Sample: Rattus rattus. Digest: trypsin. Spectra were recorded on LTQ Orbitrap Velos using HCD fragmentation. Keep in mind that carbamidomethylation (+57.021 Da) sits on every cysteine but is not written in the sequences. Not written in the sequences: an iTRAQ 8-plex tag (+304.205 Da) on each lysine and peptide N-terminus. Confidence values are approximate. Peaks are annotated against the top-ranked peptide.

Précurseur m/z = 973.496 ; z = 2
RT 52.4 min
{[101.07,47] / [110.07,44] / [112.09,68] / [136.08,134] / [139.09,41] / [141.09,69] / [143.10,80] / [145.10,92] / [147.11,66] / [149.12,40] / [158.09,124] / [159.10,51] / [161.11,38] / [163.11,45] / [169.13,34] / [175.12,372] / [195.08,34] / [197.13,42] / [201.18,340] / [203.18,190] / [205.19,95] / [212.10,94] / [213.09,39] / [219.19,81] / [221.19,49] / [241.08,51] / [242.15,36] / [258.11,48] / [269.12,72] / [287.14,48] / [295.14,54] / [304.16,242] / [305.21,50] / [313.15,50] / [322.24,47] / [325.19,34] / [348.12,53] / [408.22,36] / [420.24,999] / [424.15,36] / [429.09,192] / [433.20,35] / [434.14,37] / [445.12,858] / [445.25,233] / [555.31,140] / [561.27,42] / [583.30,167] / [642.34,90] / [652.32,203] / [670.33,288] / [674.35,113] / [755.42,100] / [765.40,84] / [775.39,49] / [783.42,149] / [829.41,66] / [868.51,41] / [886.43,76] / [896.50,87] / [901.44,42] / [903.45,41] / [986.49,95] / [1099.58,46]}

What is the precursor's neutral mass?
First m/z − 1.00728, then × 2: 1944.977 Da.

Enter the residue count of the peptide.
Residues: 13.

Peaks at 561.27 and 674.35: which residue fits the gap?
The residue matching the gap of 113.08 is leucine or isoleucine (L/I), residue mass 113.08.

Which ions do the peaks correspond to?
y1 +R 175.12, y2 +E 304.16, y3 +E 433.20, y4 +Q 561.27, y5 +L 674.35, y6 +T 775.39, y7 +Q 903.45, b1 +D 420.24, b2 +Y 583.30, b3 +S 670.33, b4 +L 783.42, b5 +I 896.50, y1-NH3 158.09, y2-NH3 287.14, y7-NH3 886.43, y8-CH4SO 986.49, y9-CH4SO 1099.58, b3-H2O 652.32, b4-H2O 765.40, a2 555.31, a3 642.34, a4 755.42, a5 868.51, internal LQ 242.15, internal QE 258.11, imm. Q 101.07, imm. R-NH3 112.09, imm. Y 136.08, whole tag 305.21

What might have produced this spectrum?
1. DYSLIM[Oxidation]QTLQEER: 0.99

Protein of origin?
Transmembrane and coiled-coil domain family 1 (Tmcc1, D3ZH14, Rattus norvegicus), residues 530 to 542.

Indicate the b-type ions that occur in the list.
b1, b2, b3, b4 and b5.

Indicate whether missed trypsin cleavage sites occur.
None present.

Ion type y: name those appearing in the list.
y1, y2, y3, y4, y5, y6 and y7.